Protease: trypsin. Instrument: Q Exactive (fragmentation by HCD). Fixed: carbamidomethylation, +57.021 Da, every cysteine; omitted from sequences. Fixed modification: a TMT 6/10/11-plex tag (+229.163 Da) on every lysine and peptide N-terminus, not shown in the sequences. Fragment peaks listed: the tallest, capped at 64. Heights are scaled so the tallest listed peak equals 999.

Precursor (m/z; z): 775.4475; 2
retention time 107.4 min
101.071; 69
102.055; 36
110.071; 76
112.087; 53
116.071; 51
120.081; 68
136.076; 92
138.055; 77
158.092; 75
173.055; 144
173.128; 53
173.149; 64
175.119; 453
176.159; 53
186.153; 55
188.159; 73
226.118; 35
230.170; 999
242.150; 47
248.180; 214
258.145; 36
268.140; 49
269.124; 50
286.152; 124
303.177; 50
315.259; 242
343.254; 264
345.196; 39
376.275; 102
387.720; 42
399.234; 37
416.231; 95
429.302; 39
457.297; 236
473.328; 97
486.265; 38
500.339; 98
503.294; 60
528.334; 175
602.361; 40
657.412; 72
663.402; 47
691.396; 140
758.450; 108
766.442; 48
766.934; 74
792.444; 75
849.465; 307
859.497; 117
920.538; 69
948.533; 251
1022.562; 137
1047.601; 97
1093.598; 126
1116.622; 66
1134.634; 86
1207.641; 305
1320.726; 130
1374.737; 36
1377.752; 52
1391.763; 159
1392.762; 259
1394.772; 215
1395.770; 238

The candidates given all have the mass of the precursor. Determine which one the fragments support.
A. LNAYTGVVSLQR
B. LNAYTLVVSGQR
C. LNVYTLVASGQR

Option A, LNAYTGVVSLQR. b and y ions matched in the spectrum: 18 for A, 12 for B and 7 for C.

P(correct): 99%
Peak labels:
immonium Q: 101.071
immonium R-NH3: 112.087
immonium Y: 136.076
y1-NH3: 158.092
y1: 175.119
whole tag: 230.170
internal LQ: 242.150
internal TGV: 258.145
y2-NH3: 286.152
y2: 303.177
a1: 315.259
b1: 343.254
y3-NH3: 399.234
a2: 429.302
b2: 457.297
y4-NH3: 486.265
a3: 500.339
y4: 503.294
b3: 528.334
y5: 602.361
a4: 663.402
b4: 691.396
y7: 758.450
precursor-H2O²⁺: 766.442
precursor-NH3²⁺: 766.934
b5: 792.444
b6: 849.465
y8: 859.497
a7: 920.538
b7: 948.533
y9: 1022.562
b8: 1047.601
y10: 1093.598
b9-H2O: 1116.622
b9: 1134.634
y11: 1207.641